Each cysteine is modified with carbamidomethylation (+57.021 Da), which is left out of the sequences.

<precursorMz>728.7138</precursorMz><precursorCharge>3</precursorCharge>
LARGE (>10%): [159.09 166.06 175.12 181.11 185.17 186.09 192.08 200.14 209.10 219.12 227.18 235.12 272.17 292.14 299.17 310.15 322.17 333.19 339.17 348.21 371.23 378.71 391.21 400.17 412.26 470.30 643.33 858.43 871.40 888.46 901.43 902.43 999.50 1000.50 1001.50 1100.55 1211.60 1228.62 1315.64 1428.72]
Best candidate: AHTVPHIISQTKDEFFWK
Certainty: 99%
Alternative assignments: none close
Modifications: none
Precursor mass error: +1.5 ppm
Bond coverage: 10 of 17
Protein: Carboxylic ester hydrolase (100141431, B0FGV8)
Species: Bombyx mori
Measured neutral mass: 2183.120 Da
Order not fixed by the main ion series: A1-H2, P5-H6, S9-Q10, D13-F16, W17-K18
Explained peaks: 159.09 -> immonium W, 181.11 -> a2, 209.10 -> b2, 227.18 -> int II, 235.12 -> int PH, 292.14 -> b3-H2O, 310.15 -> b3, 322.17 -> b6(2+), 333.19 -> y2, 378.71 -> b7(2+), 391.21 -> b4-H2O, 643.33 -> b6, 871.40 -> y6, 888.46 -> y14(2+), 999.50 -> y7, 1000.50 -> y7 isotope, 1100.55 -> y8, 1315.64 -> y10, 1428.72 -> y11

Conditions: This sample is of Bombyx mori origin. Conditions of this sample: material: whole animal; time: pupa, day 3 post-pupation; stage: pupa. The sample was digested using trypsin. Fragmentation was carried out by HCD, with Orbitrap Exploris 480 as the instrument.